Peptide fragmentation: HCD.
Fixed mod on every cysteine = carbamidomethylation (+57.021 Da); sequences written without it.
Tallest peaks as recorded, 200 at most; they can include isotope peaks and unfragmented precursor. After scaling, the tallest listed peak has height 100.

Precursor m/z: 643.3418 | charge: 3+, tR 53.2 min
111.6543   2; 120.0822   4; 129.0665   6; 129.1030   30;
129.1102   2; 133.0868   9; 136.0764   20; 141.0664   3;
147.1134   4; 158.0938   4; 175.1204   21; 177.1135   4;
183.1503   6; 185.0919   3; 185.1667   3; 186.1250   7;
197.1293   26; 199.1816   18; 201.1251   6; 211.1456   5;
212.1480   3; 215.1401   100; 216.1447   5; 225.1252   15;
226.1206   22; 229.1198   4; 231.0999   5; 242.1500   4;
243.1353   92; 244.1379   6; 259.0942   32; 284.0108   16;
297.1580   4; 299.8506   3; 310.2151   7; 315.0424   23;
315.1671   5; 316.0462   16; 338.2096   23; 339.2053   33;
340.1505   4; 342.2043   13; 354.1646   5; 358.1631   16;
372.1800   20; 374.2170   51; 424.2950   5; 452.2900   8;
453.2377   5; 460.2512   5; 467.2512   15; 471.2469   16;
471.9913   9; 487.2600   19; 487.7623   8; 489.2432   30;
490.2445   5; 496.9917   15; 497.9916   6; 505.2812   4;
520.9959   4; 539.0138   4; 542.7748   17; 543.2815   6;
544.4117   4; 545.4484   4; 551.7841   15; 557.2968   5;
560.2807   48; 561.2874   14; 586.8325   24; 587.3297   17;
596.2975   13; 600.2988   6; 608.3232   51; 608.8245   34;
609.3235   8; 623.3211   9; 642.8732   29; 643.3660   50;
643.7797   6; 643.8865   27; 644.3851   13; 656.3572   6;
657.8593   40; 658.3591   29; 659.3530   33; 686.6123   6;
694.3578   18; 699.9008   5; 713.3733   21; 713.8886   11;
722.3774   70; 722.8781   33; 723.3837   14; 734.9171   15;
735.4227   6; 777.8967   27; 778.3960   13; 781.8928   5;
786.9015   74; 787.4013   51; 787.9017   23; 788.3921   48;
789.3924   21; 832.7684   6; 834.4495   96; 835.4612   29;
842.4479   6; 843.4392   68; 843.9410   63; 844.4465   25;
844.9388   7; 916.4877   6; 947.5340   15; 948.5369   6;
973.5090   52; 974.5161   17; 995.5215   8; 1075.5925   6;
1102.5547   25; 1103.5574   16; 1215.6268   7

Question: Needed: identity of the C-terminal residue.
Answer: Glutamine [Q].

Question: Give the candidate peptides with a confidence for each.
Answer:
#1 ELLEEVLEGKQRVEEQ 0.99

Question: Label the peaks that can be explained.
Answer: y1-18 129.0665 | internal GK 186.1250 | internal EV-28 201.1251 | a2 215.1401 | a2 M+1 216.1447 | b2-18 225.1252 | internal EV 229.1198 | b2 243.1353 | b2 M+1 244.1379 | y2-17 259.0942 | internal EGK-18 297.1580 | internal EGK 315.1671 | b3-18 338.2096 | internal EEV-18 340.1505 | internal EVL 342.2043 | internal LEE-18 354.1646 | internal EEV 358.1631 | internal LEE 372.1800 | b4-18 467.2512 | internal LEEV 471.2469 | y8(2+) 487.2600 | y8(2+) M+1 487.7623 | y9-18(2+) 542.7748 | y9-18(2+) M+1 543.2815 | y9(2+) 551.7841 | b5-18 596.2975 | y10(2+) 608.3232 | y10(2+) M+1 608.8245 | y10(2+) M+2 609.3235 | y11(2+) 657.8593 | y11(2+) M+1 658.3591 | b6 713.3733 | y12(2+) 722.3774 | y12(2+) M+1 722.8781 | y12(2+) M+2 723.3837 | y13-18(2+) 777.8967 | y13-18(2+) M+1 778.3960 | y13(2+) 786.9015 | y13(2+) M+1 787.4013 | y13(2+) M+2 787.9017 | y6 788.3921 | y6 M+1 789.3924 | y14(2+) 843.4392 | y14(2+) M+1 843.9410 | y14(2+) M+2 844.4465 | y7 916.4877 | y8 973.5090 | y8 M+1 974.5161 | y9 1102.5547 | y9 M+1 1103.5574 | y10 1215.6268

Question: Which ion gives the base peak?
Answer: The peak at m/z 215.1401 comes from a2, that is, the first 2 residues (EL), charge 1+, minus CO.

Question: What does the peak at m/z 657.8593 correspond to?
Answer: Identity of m/z 657.8593: y11(2+) - the last 11 residues (VLEGKQRVEEQ), charge 2+.

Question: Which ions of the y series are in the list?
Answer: y6, y7, y8, y9, y10, y11, y12, y13 and y14.